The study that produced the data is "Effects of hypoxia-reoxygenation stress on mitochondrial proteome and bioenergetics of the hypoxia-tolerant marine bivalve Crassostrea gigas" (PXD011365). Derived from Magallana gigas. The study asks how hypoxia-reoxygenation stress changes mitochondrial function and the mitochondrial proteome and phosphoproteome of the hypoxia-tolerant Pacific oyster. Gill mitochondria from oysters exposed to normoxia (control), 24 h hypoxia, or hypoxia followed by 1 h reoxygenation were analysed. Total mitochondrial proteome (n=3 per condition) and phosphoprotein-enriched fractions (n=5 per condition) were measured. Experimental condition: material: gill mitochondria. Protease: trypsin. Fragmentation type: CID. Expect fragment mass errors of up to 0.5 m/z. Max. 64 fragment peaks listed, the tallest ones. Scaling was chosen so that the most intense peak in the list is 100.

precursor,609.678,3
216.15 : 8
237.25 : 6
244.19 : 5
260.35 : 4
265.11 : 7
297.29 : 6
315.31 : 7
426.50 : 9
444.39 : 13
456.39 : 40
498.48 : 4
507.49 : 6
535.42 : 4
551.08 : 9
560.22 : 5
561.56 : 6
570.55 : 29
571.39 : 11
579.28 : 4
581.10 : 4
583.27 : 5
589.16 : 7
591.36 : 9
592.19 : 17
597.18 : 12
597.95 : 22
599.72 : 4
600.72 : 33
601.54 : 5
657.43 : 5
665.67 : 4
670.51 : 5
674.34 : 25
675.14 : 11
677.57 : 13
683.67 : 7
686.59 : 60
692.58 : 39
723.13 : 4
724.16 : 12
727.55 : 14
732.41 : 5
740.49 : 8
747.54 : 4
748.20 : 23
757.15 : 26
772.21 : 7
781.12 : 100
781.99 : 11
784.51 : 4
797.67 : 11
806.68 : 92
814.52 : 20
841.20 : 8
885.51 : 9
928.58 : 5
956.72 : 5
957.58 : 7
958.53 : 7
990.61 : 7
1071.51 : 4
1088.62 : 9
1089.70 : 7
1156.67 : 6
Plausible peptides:
1. SKVEPAKTTASGVDPVIK (prob. 99%)
Modifications: none
Elemental formula: C80H139N21O27
Bonds covered: 12 of 17
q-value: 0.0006
Precursor neutral mass: 1826.012 Da
Residues whose order the peaks leave open: S1-K2, P5-K7, P15-V16
Assignments:
216.15 : 8 b2
237.25 : 6 none
244.19 : 5 none
260.35 : 4 y2
265.11 : 7 none
297.29 : 6 b3-H2O
315.31 : 7 b3
426.50 : 9 none
444.39 : 13 b4
456.39 : 40 y4
498.48 : 4 none
507.49 : 6 b10²⁺
535.42 : 4 none
551.08 : 9 b11²⁺
560.22 : 5 none
561.56 : 6 none
570.55 : 29 b12-H2O²⁺
571.39 : 11 y5
579.28 : 4 b12²⁺
581.10 : 4 none
583.27 : 5 none
589.16 : 7 none
591.36 : 9 none
592.19 : 17 none
597.18 : 12 none
597.95 : 22 none
599.72 : 4 none
600.72 : 33 none
601.54 : 5 none
657.43 : 5 none
665.67 : 4 none
670.51 : 5 y6
674.34 : 25 none
675.14 : 11 none
677.57 : 13 b14-H2O²⁺
683.67 : 7 none
686.59 : 60 b14²⁺
692.58 : 39 y14²⁺
723.13 : 4 none
724.16 : 12 none
727.55 : 14 y7
732.41 : 5 none
740.49 : 8 b7
747.54 : 4 none
748.20 : 23 y15-H2O²⁺
757.15 : 26 y15²⁺
772.21 : 7 none
781.12 : 100 none
781.99 : 11 none
784.51 : 4 b16²⁺
797.67 : 11 y16-H2O²⁺
806.68 : 92 y16²⁺
814.52 : 20 y8
841.20 : 8 b17²⁺
885.51 : 9 y9
928.58 : 5 none
956.72 : 5 none
957.58 : 7 none
958.53 : 7 none
990.61 : 7 none
1071.51 : 4 none
1088.62 : 9 none
1089.70 : 7 none
1156.67 : 6 none